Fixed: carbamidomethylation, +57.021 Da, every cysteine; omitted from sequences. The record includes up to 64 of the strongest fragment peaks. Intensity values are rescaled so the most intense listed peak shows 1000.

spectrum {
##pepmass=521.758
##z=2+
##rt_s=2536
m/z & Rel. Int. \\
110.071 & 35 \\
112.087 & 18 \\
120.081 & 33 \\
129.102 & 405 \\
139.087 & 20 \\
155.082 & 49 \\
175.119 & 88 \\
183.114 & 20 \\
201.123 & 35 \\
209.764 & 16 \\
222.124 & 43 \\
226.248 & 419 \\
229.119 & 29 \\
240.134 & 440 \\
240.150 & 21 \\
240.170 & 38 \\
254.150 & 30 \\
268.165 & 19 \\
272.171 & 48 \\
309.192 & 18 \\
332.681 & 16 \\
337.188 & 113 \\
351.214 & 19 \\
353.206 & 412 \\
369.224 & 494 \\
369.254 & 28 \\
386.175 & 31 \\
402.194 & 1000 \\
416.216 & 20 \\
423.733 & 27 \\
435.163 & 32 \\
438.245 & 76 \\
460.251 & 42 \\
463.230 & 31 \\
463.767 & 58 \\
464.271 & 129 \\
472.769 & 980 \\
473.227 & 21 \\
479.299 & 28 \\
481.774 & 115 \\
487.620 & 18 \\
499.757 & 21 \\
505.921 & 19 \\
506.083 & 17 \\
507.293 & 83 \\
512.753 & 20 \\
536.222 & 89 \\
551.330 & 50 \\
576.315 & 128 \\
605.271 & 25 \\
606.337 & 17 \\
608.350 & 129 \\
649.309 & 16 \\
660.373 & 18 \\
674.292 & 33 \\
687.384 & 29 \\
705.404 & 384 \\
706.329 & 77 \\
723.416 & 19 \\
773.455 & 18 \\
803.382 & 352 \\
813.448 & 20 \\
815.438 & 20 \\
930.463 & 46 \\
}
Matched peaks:
175.12,y1 +R
272.17,y2 +P
369.22,y3 +P
536.22,y4 +S[Phospho]
649.31,y5 +L
706.33,y6 +G
803.38,y7 +P
402.19,y7++
240.13,b2 +[Gln->pyro-Glu]-QK
337.19,b3 +P
507.29,b5 +GL
254.15,b5++
674.29,b6 +S[Phospho]
386.18,b7++ +P
351.21,y3-H2O
438.25,y4-H3PO4
551.33,y5-H3PO4
608.35,y6-H3PO4
705.40,y7-H3PO4
353.21,y7-H3PO4++
222.12,b2-H2O
576.32,b6-H3PO4
309.19,a3
479.30,a5
472.77,p-H3PO4++
512.75,p-H2O++
155.08,PG internal
268.17,PGL internal
435.16,PGLS[Phospho] internal
112.09,Imm-R-NH3
Proposed peptide: [Gln->pyro-Glu]-QKPGLS[Phospho]PPR, very high
Calculated mass: 1041.5008 Da
Explained intensity: 74%
Bond coverage: 7 of 8
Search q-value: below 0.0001
Observed mass: 1041.501 Da
Residues the ladder does not order: Q1-K2

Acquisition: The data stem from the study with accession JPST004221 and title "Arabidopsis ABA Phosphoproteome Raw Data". Sample from Arabidopsis thaliana. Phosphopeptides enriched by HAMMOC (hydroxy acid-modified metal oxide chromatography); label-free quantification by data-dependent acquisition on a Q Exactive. The sample: strain: Col-0; genotype: wild type; material: root; treatment: abscisic acid (ABA); dose: 50 µM; time: 0 min; extract: phosphopeptide enrichment (HAMMOC). Digestion of the proteins employed trypsin. Tandem mass spectra were obtained on Q Exactive by means of HCD fragmentation.